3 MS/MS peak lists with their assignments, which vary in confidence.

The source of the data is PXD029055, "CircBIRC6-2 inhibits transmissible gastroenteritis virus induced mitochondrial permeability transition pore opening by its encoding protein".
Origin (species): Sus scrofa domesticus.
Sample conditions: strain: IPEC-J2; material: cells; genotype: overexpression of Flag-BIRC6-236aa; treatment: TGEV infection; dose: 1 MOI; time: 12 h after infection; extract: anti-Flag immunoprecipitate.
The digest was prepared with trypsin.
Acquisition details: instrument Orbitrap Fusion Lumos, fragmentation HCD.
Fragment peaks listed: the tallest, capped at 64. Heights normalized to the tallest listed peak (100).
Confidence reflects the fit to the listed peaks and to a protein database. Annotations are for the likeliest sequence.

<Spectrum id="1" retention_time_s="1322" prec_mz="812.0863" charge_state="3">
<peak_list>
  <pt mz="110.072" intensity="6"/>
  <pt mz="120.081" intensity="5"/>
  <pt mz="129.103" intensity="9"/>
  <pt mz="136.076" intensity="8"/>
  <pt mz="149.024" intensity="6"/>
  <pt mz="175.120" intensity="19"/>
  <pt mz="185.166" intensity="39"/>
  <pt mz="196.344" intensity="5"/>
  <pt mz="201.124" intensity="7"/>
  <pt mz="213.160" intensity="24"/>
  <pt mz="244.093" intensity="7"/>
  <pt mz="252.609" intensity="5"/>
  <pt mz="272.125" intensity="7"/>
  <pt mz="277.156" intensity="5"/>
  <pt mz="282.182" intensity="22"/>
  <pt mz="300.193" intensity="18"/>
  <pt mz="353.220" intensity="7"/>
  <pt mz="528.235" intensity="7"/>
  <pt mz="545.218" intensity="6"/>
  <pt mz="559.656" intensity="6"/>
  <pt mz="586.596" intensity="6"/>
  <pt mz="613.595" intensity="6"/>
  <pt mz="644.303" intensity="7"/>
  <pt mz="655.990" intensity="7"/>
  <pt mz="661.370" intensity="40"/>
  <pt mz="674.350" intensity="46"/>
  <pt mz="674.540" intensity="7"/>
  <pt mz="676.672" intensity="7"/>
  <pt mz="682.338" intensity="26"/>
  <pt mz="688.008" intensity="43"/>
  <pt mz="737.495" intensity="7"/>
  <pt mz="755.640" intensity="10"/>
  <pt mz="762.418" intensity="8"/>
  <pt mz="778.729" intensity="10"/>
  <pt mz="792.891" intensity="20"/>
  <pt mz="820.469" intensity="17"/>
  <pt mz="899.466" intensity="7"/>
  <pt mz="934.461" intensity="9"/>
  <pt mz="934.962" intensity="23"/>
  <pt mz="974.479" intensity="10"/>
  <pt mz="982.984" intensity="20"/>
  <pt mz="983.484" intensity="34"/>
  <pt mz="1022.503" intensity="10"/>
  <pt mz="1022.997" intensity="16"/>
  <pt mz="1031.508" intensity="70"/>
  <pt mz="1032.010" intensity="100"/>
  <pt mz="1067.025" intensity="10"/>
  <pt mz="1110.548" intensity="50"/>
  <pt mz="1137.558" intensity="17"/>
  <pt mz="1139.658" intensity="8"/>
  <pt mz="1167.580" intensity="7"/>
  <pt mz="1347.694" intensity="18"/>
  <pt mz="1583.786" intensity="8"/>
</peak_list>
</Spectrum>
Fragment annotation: 175.120 y1 +R, 661.370 y5, 762.418 y6 +T, 1583.786 y13, 934.461 y15^2+ +HF, 982.984 y16^2+ +P, 1031.508 y17^2+ +P, 1067.025 y18^2+ +A, 1110.548 y19^2+ +S, 213.160 b2 +VL, 300.193 b3 +S, 934.962 b17^2+, 1022.503 y17-H2O^2+, 1022.997 y17-NH3^2+, 282.182 b3-H2O, 353.220 b4-H2O, 185.166 a2, 201.124 LS internal, 110.072 Imm-H, 120.081 Imm-F, 983.484 y16^2+ isotope, 1032.010 y17^2+ isotope
Proposed peptide: VLSAPPHFHFGQTNHTPEFLR isolated at M+2 - 0.99
Formula: C113H162N32O29; Calculated monoisotopic mass: 2431.2185 Da

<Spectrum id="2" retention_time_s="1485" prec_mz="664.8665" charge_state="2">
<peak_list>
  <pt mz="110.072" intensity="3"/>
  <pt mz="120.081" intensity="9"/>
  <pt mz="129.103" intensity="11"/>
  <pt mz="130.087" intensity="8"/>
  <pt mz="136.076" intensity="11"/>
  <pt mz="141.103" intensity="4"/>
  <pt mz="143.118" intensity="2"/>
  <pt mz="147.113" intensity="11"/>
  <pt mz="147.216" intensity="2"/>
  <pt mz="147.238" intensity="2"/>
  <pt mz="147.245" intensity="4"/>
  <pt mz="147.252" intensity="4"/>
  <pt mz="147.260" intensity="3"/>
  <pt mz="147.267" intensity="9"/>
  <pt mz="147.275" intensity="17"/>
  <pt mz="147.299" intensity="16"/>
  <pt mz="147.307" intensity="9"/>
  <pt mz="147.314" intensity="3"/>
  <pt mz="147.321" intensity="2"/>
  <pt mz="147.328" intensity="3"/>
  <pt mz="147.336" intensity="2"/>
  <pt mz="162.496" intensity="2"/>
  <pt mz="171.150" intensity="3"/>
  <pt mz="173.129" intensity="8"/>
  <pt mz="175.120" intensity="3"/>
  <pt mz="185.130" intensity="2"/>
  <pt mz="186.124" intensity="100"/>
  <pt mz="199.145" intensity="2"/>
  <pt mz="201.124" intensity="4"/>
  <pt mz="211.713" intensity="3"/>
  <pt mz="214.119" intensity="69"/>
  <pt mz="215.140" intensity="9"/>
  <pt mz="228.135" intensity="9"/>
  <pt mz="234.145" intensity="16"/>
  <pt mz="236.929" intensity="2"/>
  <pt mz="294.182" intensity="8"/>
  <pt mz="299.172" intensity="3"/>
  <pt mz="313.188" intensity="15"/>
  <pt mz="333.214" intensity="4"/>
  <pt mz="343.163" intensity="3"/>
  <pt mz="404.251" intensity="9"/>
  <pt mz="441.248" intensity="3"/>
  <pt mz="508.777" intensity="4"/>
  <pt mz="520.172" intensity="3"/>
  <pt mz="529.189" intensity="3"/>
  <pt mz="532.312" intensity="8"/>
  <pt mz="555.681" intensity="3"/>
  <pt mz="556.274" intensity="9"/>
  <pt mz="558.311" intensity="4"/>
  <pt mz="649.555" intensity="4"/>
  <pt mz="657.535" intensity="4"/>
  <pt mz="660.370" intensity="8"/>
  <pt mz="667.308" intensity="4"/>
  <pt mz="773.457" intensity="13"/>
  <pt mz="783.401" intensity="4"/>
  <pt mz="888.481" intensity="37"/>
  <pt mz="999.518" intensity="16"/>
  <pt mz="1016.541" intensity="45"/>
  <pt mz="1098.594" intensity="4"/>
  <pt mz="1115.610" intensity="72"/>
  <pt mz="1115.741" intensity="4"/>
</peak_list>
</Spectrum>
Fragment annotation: 147.113 y1 +K, 234.145 y2 +S, 333.214 y3 +V, 404.251 y4 +A, 532.312 y5 +Q, 660.370 y6 +Q, 773.457 y7 +L, 888.481 y8 +D, 1016.541 y9 +Q, 508.777 y9^2+, 1115.610 y10 +V, 558.311 y10^2+, 214.119 b2 +[+57.0215]-GV, 313.188 b3 +V, 441.248 b4 +Q, 556.274 b5 +D, 129.103 y1-H2O, 130.087 y1-NH3, 999.518 y9-NH3, 186.124 a2, 171.150 VV-CO internal, 199.145 VV internal, 228.135 VQ internal, 299.172 QAV internal, 343.163 VQD internal
Proposed peptide: [+57.0215]-GVVQDLQQAVSK - 0.65

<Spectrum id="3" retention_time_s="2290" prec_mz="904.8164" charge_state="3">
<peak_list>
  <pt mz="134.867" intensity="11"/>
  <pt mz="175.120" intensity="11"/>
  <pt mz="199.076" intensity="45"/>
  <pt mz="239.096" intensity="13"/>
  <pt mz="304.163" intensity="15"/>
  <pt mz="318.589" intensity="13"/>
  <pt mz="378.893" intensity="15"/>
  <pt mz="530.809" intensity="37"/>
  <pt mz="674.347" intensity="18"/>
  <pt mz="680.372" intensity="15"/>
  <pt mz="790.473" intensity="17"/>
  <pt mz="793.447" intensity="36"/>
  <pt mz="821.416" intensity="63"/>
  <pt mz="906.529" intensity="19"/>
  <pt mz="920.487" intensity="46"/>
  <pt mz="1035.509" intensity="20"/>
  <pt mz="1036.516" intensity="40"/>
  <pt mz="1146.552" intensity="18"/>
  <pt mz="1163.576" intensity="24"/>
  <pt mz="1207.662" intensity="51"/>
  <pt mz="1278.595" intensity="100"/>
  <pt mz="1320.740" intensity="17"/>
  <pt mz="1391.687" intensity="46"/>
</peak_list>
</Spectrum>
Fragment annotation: 175.120 y1 +R, 304.163 y2 +E, 674.347 y5 +EQL, 821.416 y6 +F, 920.487 y7 +V, 1035.509 y8 +D, 1163.576 y9 +Q, 1278.595 y10 +D, 1391.687 y11 +I, 680.372 b7, 793.447 b8 +L, 906.529 b9 +L, 1207.662 b12 +TAE, 1320.740 b13 +I, 1146.552 y9-NH3, 1036.516 y8 isotope
Proposed peptide: VPVTPGELLTAEIIDQDVFEQLER isolated at M+1 - 0.99
Formula: C121H195N29O41; Calculated monoisotopic mass: 2710.4065 Da